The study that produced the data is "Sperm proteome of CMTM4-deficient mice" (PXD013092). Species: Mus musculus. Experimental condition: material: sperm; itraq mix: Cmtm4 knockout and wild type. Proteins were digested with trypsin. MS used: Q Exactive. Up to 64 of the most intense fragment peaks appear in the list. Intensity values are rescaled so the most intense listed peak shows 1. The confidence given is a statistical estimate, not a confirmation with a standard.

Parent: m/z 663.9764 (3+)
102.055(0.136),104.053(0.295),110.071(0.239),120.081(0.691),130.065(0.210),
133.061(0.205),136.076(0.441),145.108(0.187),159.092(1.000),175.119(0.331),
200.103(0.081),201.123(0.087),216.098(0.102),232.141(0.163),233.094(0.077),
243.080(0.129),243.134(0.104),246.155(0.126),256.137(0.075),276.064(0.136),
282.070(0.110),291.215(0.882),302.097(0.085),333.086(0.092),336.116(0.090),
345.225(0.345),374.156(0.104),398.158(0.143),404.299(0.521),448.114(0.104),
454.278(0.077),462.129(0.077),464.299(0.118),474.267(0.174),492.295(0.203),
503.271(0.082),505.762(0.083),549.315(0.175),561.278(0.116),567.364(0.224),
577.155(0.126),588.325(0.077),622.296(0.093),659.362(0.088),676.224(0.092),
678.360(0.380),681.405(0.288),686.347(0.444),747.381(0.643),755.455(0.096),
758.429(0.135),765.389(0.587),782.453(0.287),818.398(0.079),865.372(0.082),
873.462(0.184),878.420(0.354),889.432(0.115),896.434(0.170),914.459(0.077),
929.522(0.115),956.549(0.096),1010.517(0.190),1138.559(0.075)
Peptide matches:
  DC[Carbamidomethyl]GDEVAQWFTNYLK[iTRAQ4plex] (prob. 0.99)
Elemental formula: C86[13C]3H128N21[15N]O28S | Share of listed intensity explained: 41% | Bonds covered: 11 of 14 | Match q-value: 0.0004 | Order not shown by the fragments: D1-C2, A7-W9
Peaks accounted for: 159.092 is immonium W, 291.215 is y1, 120.081 is immonium F, 404.299 is y2, 136.076 is immonium Y, 681.405 is y4, 782.453 is y5, 567.364 is y3, 145.108 is cleaved tag, 276.064 is b2, 102.055 is immonium E, 577.155 is b5, 929.522 is y6, 448.114 is b4, 676.224 is b6, 333.086 is b3, 302.097 is GDE internal, 462.129 is C[Carbamidomethyl]GDE internal